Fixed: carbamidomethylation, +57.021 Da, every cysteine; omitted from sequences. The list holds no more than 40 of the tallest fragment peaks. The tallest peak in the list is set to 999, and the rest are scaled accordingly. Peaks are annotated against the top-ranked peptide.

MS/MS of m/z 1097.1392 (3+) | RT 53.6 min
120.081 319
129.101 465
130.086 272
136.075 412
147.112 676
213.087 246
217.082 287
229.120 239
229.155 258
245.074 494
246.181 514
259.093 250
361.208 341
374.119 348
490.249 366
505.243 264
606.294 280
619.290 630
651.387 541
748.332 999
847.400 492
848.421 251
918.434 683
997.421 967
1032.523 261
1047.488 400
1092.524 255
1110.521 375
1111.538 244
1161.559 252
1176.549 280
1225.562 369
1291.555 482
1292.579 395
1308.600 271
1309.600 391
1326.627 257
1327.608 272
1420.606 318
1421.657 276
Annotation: 147.112 = y(1) +K, 246.181 = y(2) +V, 361.208 = y(3) +D, 490.249 = y(4) +E, 619.290 = y(5) +E, 748.332 = y(6) +E, 847.400 = y(7) +V, 918.434 = y(8) +A, 1047.488 = y(9) +E, 1176.549 = y(10) +E, 1291.555 = y(11) +D, 1420.606 = y(12) +E, 505.243 = b(4), 606.294 = b(5) +T, 997.421 = b(8) +FDE, 1110.521 = b(9) +I, 1225.562 = b(10) +D, 129.101 = y(1)-H2O, 130.086 = y(1)-NH3, 229.155 = y(2)-NH3, 1092.524 = b(9)-H2O, 1308.600 = b(11)-H2O, 1421.657 = b(12)-H2O, 217.082 = DT internal, 229.120 = ID internal, 245.074 = DE internal, 259.093 = EE internal, 374.119 = EDE internal, 120.081 = immonium F, 1309.600 = b(11)-H2O+i
Assignment: M[Oxidation]PFLTFDEIDTLGEDEEDEEAVEEEDVK
ID confidence: firm, 99%
PTMs: oxidation on M1
Explained intensity: 80%
Bond coverage: 17 of 27
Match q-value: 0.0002
Order not fixed by the main ion series: M1-L4, F6-E8, T11-E16

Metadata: Recorded for this sample: organism: human gut metagenome; material: feces (ex vivo cultured gut microbiota). The enzyme used for digestion was trypsin. Tandem mass spectra were obtained on Orbitrap Exploris 480 by means of HCD fragmentation.